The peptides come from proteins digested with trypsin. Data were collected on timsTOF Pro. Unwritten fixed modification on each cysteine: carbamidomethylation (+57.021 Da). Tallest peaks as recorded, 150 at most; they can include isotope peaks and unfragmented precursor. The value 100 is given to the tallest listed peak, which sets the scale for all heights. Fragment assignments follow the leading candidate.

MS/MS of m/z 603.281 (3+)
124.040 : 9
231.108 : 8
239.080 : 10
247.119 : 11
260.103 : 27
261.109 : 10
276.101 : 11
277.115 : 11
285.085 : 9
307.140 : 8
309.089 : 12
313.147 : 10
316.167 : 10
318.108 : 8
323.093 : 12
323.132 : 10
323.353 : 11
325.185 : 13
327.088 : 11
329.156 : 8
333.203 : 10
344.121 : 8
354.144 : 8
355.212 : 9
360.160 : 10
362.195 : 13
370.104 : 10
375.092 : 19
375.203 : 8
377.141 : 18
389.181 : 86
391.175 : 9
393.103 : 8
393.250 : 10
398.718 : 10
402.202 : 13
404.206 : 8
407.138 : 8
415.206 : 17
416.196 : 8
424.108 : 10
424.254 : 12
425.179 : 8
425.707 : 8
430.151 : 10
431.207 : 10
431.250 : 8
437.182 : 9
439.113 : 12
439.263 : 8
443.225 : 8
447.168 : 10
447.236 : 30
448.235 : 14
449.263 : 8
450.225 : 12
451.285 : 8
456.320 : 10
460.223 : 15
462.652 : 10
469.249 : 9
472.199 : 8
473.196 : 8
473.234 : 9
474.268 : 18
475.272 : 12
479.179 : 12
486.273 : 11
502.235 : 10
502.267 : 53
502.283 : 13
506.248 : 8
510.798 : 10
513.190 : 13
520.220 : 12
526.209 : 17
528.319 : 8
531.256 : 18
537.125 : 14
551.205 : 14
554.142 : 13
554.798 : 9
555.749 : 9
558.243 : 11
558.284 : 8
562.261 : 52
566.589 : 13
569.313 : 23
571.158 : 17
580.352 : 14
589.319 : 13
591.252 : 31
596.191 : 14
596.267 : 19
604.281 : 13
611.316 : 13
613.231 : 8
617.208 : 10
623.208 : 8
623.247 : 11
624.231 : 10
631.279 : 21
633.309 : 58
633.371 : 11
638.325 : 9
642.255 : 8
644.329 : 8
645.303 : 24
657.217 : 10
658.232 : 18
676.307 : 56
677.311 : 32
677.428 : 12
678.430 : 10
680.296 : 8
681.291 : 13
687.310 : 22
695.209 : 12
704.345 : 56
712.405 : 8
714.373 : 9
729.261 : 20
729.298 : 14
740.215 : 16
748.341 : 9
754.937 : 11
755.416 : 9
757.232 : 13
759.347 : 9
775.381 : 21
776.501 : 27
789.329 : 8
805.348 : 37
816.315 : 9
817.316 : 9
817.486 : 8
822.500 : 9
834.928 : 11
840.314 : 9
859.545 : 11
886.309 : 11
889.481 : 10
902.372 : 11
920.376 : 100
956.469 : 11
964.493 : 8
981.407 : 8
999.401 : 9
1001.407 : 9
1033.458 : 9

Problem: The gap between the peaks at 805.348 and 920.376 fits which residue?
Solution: A gap of 115.028 fits aspartate (D), residue mass 115.027.

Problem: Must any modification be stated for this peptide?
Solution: Yes. To report: oxidation on M1.

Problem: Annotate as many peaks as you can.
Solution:
447.236,y3
562.261,y4
676.307,y5
805.348,y6
920.376,y7
1033.458,y8
276.101,b2
389.181,b3
502.267,b4
633.309,b5
704.345,b6
775.381,b7
316.167,y2-NH3
902.372,y7-H2O
325.185,b3-CH4SO
569.313,b5-CH4SO
687.310,b6-NH3
344.121,internal NDN
472.199,internal LDEN
486.273,internal QIIM
448.235,y3 13C
677.311,y5 13C

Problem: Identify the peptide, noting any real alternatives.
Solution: {"M[+15.9949]QIIMAALDENDNWK": 0.99}